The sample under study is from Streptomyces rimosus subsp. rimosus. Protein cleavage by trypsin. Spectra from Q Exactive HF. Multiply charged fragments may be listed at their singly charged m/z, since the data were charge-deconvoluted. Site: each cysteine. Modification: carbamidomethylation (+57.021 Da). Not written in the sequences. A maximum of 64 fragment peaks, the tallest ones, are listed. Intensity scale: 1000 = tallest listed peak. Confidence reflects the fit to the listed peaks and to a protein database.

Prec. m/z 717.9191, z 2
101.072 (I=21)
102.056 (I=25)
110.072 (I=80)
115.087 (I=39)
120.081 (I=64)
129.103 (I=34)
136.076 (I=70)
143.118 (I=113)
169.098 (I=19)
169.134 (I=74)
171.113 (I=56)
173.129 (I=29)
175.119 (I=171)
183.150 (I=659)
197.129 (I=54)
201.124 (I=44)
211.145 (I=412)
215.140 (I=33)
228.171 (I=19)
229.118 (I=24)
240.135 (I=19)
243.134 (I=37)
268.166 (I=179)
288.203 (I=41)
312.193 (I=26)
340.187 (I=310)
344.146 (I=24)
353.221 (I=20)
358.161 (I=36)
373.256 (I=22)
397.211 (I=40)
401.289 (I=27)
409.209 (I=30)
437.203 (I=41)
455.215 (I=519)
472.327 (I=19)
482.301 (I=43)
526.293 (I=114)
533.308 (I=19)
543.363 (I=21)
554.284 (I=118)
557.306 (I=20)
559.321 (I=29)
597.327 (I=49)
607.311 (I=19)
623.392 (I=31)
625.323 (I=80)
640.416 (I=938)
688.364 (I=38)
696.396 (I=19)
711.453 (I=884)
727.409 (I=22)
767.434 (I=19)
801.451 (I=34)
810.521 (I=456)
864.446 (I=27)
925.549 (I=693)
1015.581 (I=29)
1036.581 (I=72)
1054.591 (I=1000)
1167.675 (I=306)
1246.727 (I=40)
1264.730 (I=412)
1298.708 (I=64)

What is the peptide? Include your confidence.
GLPLEDVAPAALLR, 99%

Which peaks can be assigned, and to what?
y1 175.119, y2 288.203, y3 401.289, y4 472.327, y5 543.363, y6 640.416, y7 711.453, y8 810.521, y9 925.549, y10 1054.591, y11 1167.675, y12 1264.730, b2 171.113, b3 268.166, b6 625.323, y6-NH3 623.392, y10-H2O 1036.581, y12-H2O 1246.727, b6-H2O 607.311, a2 143.118, a6 597.327, AP internal 169.098, LP-CO internal 183.150, LP internal 211.145, LE-CO internal 215.140, APA internal 240.135, LE internal 243.134, PLE internal 340.187, EDV internal 344.146, PAAL internal 353.221, LED internal 358.161, PLED internal 455.215, PLEDV internal 554.284, imm E 102.056

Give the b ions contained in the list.
b2, b3 and b6.

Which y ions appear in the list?
y1, y2, y3, y4, y5, y6, y7, y8, y9, y10, y11 and y12.

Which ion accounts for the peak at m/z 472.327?
Peak m/z 472.327 -> y4: the last 4 residues (ALLR), charge 1+.